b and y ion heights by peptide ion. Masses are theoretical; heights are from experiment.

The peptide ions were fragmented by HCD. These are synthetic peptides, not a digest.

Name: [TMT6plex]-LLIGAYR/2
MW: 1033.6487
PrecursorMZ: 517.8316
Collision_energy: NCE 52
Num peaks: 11
175.1190 69 y1
338.1823 7 y2
343.2543 100 b1
409.2194 3 y3
456.3383 74 b2
466.2408 10 y4
569.4224 17 b3
579.3250 5 y5
626.4438 25 b4
692.4090 4 y6
697.4810 2 b5

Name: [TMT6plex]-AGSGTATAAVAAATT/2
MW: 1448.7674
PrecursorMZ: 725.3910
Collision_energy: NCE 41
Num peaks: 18
120.0655 6 y1
221.1132 8 y2
301.2073 6 b1
358.2288 2 b2
445.2608 6 b3
502.2823 6 b4
603.3300 27 b5
604.3301 4 y7
674.3671 42 b6
675.3672 8 y8
775.4147 38 b7
776.4149 8 y9
846.4518 48 b8
847.4520 15 y10
917.4890 100 b9
1016.5574 15 b10
1087.5945 6 b11
1158.6316 2 b12

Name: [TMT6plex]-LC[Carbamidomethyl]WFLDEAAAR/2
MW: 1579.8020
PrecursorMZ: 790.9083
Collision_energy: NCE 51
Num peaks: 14
175.1190 100 y1
246.1561 13 y2
317.1932 8 y3
343.2543 65 b1
388.2303 32 y4
503.2849 88 b2
517.2729 36 y5
632.2998 4 y6
689.3643 35 b3
745.3839 3 y7
836.4327 15 b4
892.4523 2 y8
949.5167 3 b5
1064.5437 8 b6

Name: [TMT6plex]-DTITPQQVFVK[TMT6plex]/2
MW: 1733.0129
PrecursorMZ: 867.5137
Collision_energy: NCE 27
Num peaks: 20
345.1971 24 b1
376.2757 55 y1
446.2448 21 b2
475.3441 18 y2
537.8291 4 y7(2+)
559.3289 43 b3
588.3529 6 y8(2+)
622.4125 36 y3
660.3766 100 b4
721.4810 13 y4
849.5396 9 y5
885.4879 10 b6
977.5981 3 y6
1013.5465 12 b7
1074.6509 83 y7
1112.6149 19 b8
1175.6986 31 y8
1259.6833 11 b9
1288.7826 8 y9
1358.7517 16 b10

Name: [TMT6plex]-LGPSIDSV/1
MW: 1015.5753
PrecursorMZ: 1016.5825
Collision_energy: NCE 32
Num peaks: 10
205.1183 2 y2
343.2543 70 b1
400.2757 47 b2
497.3285 4 b3
584.3605 33 b4
617.3141 7 y6
674.3356 13 y7
697.4446 22 b5
812.4716 100 b6
899.5035 22 b7

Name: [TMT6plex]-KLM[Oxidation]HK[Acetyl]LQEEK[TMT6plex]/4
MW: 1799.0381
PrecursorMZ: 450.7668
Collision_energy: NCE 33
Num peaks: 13
309.1879 4 b5(3+)
346.8826 3 b6(3+)
376.2757 100 y1
378.2254 3 b4(2+)
389.5688 1 b7(3+)
463.2782 85 b5(2+)
471.3492 11 b2
505.3183 48 y2
519.8202 65 b6(2+)
583.8495 19 b7(2+)
634.3609 29 y3
648.3708 10 b8(2+)
755.4435 3 b4

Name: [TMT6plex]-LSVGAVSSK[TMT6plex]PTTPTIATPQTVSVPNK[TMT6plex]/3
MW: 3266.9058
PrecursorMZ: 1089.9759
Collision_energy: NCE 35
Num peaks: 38
343.2543 10 b1
376.2757 13 y1
430.2863 9 b2
490.3187 3 y2
529.3547 7 b3
586.3762 10 b4
587.3714 100 y3
644.4055 17 b9(2+)
657.4133 10 b5
686.4398 8 y4
743.4557 9 b11(2+)
756.4817 9 b6
773.4719 17 y5
793.9796 21 b12(2+)
843.5137 4 b7
872.5403 6 y6
893.0297 17 b14(2+)
930.5458 4 b8
949.5718 14 b15(2+)
973.5880 7 y7
985.0903 19 b16(2+)
1035.6141 20 b17(2+)
1101.6465 2 y8
1148.1698 2 b19(2+)
1198.6993 23 y9
1248.2279 1 b21(2+)
1256.7230 1 y20(2+)
1287.8037 11 b9
1299.7469 4 y10
1341.7758 1 y22(2+)
1370.7841 5 y11
1485.9041 2 b11
1586.9518 4 b12
1681.9686 3 y14
1785.0522 1 b14
1898.1362 2 b15
1969.1733 2 b16
1981.1167 1 y17

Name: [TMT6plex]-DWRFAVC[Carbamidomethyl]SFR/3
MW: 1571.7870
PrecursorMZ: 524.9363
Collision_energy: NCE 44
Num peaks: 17
175.1190 63 y1
322.1874 9 y2
344.1924 26 b3(2+)
345.1971 100 b1
409.2194 17 y3
417.7266 7 b4(2+)
453.2452 23 b5(2+)
502.7794 11 b6(2+)
521.7662 3 y8(2+)
531.2765 14 b2
569.2501 23 y4
582.7947 6 b7(2+)
614.8058 31 y9(2+)
626.3107 2 b8(2+)
668.3185 14 y5
739.3556 15 y6
886.4240 18 y7